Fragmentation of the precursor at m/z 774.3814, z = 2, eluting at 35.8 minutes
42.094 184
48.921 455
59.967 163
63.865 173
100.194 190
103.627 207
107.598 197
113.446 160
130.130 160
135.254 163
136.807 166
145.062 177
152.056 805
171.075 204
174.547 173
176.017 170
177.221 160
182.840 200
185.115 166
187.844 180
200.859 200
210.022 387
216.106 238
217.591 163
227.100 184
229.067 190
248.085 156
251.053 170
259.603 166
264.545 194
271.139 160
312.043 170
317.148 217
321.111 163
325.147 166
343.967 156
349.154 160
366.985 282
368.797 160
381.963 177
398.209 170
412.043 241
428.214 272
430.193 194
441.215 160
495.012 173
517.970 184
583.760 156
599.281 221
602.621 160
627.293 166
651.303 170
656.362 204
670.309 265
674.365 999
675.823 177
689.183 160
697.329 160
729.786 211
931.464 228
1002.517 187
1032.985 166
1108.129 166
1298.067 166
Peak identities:
1002.52	y10
145.06	b2 +SG
317.15	b4 +AT
656.36	y6-H2O
599.28	b8-H2O
Putative IDs:
1) SGATGTAAAADPEVTTK [90%]
PTMs: none; Chemical formula: C63H106N18O27; Monoisotopic mass: 1546.7475 Da; Cleavages seen: 3 of 16; Source protein: Uncharacterized protein (CHLRE_10g428050v5, A0A2K3D9M9); Residues: 1089-1105; Protein's organism: Chlamydomonas reinhardtii; Observed mass: 1546.748 Da; Order taken from the database: S1-G2, A3-T4, G5-A7, A8-K17

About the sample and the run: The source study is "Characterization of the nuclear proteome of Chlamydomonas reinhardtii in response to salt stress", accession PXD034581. The biological material was derived from Chlamydomonas reinhardtii. Conditions of this sample: strain: CC-503 cw92 mt+; material: cells; extract: nuclear proteins; medium: TAP medium; time: 24 h. Proteolysis: trypsin. For these measurements the instrument was maXis.